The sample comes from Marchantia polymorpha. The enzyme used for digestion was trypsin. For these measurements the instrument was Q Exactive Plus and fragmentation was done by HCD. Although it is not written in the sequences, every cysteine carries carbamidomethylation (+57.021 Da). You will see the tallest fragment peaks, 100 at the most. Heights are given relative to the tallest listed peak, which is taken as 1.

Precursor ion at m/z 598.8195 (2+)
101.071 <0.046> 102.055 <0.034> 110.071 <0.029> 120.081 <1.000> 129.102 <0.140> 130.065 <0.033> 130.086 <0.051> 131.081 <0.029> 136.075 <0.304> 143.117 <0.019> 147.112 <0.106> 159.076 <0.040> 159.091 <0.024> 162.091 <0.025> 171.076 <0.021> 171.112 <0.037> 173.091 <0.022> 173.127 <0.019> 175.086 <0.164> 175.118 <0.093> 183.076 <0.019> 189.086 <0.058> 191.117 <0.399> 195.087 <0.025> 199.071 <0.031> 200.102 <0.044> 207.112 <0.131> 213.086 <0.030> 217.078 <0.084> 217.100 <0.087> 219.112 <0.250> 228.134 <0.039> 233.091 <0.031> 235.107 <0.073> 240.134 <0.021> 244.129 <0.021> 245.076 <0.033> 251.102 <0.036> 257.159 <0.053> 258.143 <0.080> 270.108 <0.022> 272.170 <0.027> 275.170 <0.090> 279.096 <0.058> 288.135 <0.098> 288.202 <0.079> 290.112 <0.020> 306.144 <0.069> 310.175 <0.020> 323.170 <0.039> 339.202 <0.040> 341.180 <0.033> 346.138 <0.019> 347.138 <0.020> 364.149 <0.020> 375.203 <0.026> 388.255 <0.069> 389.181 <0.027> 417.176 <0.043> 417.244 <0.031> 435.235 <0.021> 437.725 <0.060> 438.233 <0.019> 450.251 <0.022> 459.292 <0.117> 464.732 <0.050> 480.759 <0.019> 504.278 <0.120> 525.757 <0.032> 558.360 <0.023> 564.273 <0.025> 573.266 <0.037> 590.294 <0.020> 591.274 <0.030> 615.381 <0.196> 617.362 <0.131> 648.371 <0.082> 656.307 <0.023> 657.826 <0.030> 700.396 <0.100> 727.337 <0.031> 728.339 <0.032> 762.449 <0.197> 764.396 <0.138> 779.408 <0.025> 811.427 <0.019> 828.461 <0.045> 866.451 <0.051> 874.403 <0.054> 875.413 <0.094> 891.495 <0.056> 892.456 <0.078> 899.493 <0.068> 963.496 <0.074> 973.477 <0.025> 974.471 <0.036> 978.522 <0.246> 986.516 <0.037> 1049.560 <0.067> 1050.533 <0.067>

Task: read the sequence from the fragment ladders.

The precursor has m/z 598.8195 and charge 2+, which gives a neutral mass of 1195.624 Da.

From the C-terminus, the y series, with water plus one proton (19.018) as its origin:
y1 147.112: +128.094 = K
y2 275.170: +128.058 = Q
y3 388.255: +113.085 = L/I
y4 459.292: +71.037 = A
y5 558.360: +99.068 = V
y6 615.381: +57.021 = G
y7 762.449: +147.068 = F
y8 891.495: +129.046 = E
y9 978.522: +87.027 = S
y10 1049.560: +71.038 = A
Spacing between the final y ion and MH+: 147.07 = F

Reading from the N-terminal end, the b series starts at a proton (1.007):
b2 219.112: +218.105 = a gap (could be A + F, in either order)
b3 306.144: +87.032 = S
b(n) 1050.533: +744.389 = residues left unassigned
What remains between the final b ion and the whole peptide (MH+, less water)? 128.09 = K

The spectrum is assigned to FASEFGVAIQK, calculated mass 1195.624 Da. The steps do not tell L from I, so the letters chosen there are not shown by the ladders.

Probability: 0.99
Peak assignments:
101.071 imm(Q)
102.055 imm(E)
120.081 imm(F)
129.102 y1-H2O
130.086 y1-NH3
131.081 internal AS-CO
143.117 internal VA-CO
147.112 y1
159.076 internal AS
171.112 internal VA
191.117 a2
219.112 b2
228.134 internal GVA
257.159 y2-H2O
258.143 y2-NH3
275.170 y2
288.135 b3-H2O
306.144 b3
346.138 internal SEF-H2O
364.149 internal SEF
375.203 internal FGVA
388.255 y3
417.176 b4-H2O
459.292 y4
480.759 y9-H2O++
558.360 y5
615.381 y6
762.449 y7
891.495 y8
978.522 y9
1049.560 y10
1050.533 b10